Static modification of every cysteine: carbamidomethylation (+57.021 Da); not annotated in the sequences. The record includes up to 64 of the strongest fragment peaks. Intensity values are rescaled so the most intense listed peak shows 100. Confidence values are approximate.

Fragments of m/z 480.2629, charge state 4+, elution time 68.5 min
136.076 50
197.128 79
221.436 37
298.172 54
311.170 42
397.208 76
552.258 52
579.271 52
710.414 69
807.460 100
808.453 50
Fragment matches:
imm Y 136.08
b3-H2O 311.17
y3 397.21
b5-H2O 579.27
y6 710.41
y7 807.46
Candidates, best first:
#1 QLSMHIAAMKPTVLSYK: 30%
#2 QISMHIAAMKPTVLSYK: 30%
Leucine and isoleucine cannot be told apart here.

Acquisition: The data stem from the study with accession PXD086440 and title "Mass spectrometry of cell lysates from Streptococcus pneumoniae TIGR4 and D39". Species listed for the study: Streptococcus pneumoniae TIGR4 and Streptococcus pneumoniae D39. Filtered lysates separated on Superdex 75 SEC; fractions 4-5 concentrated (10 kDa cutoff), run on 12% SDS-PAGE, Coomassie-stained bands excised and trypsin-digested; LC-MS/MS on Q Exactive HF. Recorded for this sample: strain: D39; genotype: wild type; material: cell lysate; extract: size-exclusion fractions 4-5, >10 kDa, SDS-PAGE band. Peptides were produced with trypsin as the protease. Tandem mass spectra were obtained on Q Exactive HF.